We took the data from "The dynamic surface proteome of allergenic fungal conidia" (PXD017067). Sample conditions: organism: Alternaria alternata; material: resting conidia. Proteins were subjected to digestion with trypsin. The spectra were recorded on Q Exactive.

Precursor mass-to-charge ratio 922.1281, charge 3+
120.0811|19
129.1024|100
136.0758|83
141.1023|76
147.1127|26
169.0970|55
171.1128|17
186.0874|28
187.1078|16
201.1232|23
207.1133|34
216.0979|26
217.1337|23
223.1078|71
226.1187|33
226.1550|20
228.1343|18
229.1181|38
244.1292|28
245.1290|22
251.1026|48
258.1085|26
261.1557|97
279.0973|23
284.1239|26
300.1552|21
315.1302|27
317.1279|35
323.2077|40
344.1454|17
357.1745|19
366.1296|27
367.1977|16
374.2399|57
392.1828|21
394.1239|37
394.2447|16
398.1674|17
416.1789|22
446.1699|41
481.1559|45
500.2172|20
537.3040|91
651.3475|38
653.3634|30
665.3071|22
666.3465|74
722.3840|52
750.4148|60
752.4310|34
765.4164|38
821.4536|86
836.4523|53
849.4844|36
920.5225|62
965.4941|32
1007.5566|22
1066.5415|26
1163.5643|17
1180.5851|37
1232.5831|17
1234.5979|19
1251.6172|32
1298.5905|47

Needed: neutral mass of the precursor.
From (m/z − 1.00728) × 3 we get 2763.362 Da.

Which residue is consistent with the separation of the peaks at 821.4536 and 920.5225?
The separation is 99.0689, consistent with valine (V) at residue mass 99.0684.

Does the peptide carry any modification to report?
No, none to report.

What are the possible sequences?
APPKAEQVVSYDDLANTEAVEYLNK - 99%

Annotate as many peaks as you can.
129.1024 (y1-H2O+), 136.0758 (immonium Y), 141.1023 (a2+), 147.1127 (y1+), 169.0970 (b2+), 171.1128 (int. AV), 186.0874 (int. AN), 187.1078 (int. VS), 201.1232 (int. DL-CO), 216.0979 (int. NT), 223.1078 (int. SY-CO), 226.1550 (int. PK), 228.1343 (int. QV), 229.1181 (int. DL), 244.1292 (y2-NH3+), 251.1026 (int. SY), 258.1085 (int. EQ), 261.1557 (y2+), 279.0973 (int. YD), 300.1552 (int. DLA), 323.2077 (int. PPK), 344.1454 (int. DDL), 357.1745 (int. EQV), 366.1296 (int. SYD), 374.2399 (y3+), 392.1828 (int. VEY), 394.1239 (int. YDD), 394.2447 (b4+), 416.1789 (int. ANTE), 481.1559 (int. SYDD), 537.3040 (y4+), 651.3475 (int. PPKAEQ), 653.3634 (int. PKAEQV), 666.3465 (y5+), 722.3840 (b7+), 765.4164 (y6+), 821.4536 (b8+), 836.4523 (y7+), 920.5225 (b9+), 965.4941 (y8+), 1007.5566 (b10+), 1066.5415 (y9+), 1163.5643 (y10-NH3+), 1180.5851 (y10+), 1234.5979 (y11-NH3+), 1251.6172 (y11+)

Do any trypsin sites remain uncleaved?
1 missed: after K4.

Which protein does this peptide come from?
UTP--glucose-1-phosphate uridylyltransferase (AA0117_g7352, A0A177DF97, Alternaria alternata), residues 99 to 123.

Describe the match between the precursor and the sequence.
We calculate m/z 922.1274, so the error is +0.8 ppm.